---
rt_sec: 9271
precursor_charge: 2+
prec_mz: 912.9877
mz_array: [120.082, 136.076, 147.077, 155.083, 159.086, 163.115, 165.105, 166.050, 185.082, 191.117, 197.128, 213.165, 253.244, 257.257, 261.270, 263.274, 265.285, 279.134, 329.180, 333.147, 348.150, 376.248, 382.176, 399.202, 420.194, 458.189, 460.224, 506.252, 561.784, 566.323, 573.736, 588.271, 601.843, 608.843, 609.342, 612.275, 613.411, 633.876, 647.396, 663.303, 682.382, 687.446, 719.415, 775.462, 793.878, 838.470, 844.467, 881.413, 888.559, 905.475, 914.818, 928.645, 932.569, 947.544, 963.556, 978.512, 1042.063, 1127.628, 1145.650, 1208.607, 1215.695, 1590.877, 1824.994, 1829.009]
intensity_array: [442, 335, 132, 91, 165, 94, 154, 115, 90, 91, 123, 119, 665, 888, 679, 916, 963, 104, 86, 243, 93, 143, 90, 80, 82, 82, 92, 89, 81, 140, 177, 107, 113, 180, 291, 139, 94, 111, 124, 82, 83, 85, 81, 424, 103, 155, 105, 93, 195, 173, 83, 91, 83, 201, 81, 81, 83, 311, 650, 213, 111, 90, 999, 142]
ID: (tmtpro)-ASLAQLQEAFQVTD
Assignment confidence: 65%
Fragment matches:
b8: 1145.650
immonium F: 120.082
b5: 775.462
b8-H2O: 1127.628
b6: 888.559
b1: 376.248
b4: 647.396
b12: 1590.877
y6-NH3: 663.303

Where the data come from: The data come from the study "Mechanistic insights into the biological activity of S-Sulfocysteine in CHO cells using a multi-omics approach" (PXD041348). Sample source (organism): Cricetulus griseus. Cell pellets lysed in RIPA, reduced/alkylated, on-bead trypsin digestion (KingFisher), TMTpro 16plex labeling, mixed, high-pH reversed-phase fractionation; nanoLC on Aurora C18 column with timsTOF Pro in DDA-PASEF positive mode. The sample: run type: fraction series; strain: CHO-K1 GS; material: cells; extract: tryptic peptides, high pH reversed-phase fraction; fraction: fraction 3. Digest: trypsin. Measured on timsTOF Pro.